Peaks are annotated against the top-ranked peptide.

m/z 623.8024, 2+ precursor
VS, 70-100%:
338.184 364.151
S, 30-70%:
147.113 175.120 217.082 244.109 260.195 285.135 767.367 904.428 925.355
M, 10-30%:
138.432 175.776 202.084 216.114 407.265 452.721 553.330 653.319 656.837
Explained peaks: 175.120 is y1, 338.184 is y2, 653.319 is y5, 767.367 is y6, 904.428 is y7, 452.721 is y7++, 244.109 is b2, 216.114 is a2, 202.084 is internal-NS
Proposed sequence: GWVHNSIDYR
Certainty: firm, 99%
Elemental formula: C56H79N17O16
Precursor mass error: +0.9 ppm
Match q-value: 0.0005
Protein: Tyrosine-protein kinase BAZ1B (Baz1b, Q9Z277)
Location: 928-937
Protein's organism: Mus musculus
Precursor neutral mass: 1245.590 Da
Order not fixed by the main ion series: G1-W2, S6-D8

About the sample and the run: This sample is of Mus musculus origin. The proteins had been digested by trypsin. Instrument: Orbitrap Exploris 480 (fragmentation by HCD).